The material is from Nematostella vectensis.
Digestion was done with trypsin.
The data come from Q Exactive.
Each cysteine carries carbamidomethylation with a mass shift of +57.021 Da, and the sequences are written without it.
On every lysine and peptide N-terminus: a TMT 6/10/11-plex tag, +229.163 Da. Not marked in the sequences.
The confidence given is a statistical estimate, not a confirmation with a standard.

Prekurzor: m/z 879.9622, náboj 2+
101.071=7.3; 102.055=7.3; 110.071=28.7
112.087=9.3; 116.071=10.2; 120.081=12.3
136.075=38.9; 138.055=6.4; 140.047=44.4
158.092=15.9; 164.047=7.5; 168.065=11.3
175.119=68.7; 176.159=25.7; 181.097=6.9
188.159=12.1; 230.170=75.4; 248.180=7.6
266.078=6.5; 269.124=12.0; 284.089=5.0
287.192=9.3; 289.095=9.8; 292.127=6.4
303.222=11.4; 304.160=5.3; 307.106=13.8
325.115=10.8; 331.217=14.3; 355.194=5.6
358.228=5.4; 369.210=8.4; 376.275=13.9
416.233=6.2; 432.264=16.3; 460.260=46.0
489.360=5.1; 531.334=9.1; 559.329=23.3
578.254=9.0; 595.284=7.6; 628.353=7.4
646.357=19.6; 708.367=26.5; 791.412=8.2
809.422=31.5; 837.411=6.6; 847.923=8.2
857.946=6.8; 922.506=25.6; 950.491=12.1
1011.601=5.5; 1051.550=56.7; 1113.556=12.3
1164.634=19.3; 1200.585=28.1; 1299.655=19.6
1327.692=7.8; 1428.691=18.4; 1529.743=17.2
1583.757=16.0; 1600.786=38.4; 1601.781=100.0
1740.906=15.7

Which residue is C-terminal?
Arginine, symbol R.

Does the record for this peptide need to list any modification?
No modifications to list.

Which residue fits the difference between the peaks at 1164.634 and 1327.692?
The step is 163.058; tyrosine (Y) has residue mass 163.063 and matches it.

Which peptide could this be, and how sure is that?
  TEVSYLEIYQER - 99%

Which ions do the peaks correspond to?
175.119 is y1, 304.160 is y2, 595.284 is y4, 708.367 is y5, 837.411 is y6, 950.491 is y7, 1113.556 is y8, 1200.585 is y9, 1299.655 is y10, 1428.691 is y11, 331.217 is b1, 460.260 is b2, 559.329 is b3, 646.357 is b4, 809.422 is b5, 922.506 is b6, 1051.550 is b7, 1164.634 is b8, 1327.692 is b9, 158.092 is y1-NH3, 578.254 is y4-NH3, 628.353 is b4-H2O, 791.412 is b5-H2O, 303.222 is a1, 432.264 is a2, 531.334 is a3, 292.127 is internal YQ, 101.071 is imm. Q, 102.055 is imm. E, 112.087 is imm. R-NH3, 136.075 is imm. Y, 230.170 is whole tag

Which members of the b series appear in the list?
b1, b2, b3, b4, b5, b6, b7, b8 and b9.

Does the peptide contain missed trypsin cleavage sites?
Missed sites: 0.